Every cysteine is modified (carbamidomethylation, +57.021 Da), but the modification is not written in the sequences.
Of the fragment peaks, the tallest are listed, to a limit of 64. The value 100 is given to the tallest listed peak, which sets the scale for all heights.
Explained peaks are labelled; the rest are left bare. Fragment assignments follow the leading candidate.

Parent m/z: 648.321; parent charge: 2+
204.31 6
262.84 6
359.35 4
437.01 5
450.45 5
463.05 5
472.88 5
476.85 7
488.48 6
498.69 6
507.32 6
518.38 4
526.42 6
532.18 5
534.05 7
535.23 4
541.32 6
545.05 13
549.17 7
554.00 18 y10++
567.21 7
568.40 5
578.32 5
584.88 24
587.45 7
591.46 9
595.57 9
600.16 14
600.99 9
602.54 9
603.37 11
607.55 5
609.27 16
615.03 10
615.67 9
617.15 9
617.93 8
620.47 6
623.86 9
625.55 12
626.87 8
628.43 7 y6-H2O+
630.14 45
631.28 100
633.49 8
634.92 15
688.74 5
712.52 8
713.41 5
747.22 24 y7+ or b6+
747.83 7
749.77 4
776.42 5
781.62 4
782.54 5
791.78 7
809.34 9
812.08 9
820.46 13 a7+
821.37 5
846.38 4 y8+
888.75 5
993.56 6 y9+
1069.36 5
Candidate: (ac)-M(ox)LFVTPTGESR (confidence 90%)
Molecular formula: C56H90N14O19S
Calculated mass: 1294.6227 Da
Intensity explained: 11%
Bond coverage: 3 of 10
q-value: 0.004
From protein: Leucine-rich repeat protein (LRRP) (Tb11.02.4230, Q385D2)
Order not shown by the fragments: V4-R11

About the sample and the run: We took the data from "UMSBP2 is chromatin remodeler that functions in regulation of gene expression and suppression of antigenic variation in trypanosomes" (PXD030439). The specimen is from Trypanosoma brucei. Recorded for this sample: material: cell lysate; treatment: affinity pull-down with TbUMSBP2 bait; extract: high-salt eluate, SDS-PAGE gel band, tryptic digest. Protein cleavage by trypsin. Note that the data were acquired on LTQ Orbitrap with CID fragmentation. The fragment scans are low resolution (about ±0.5 m/z).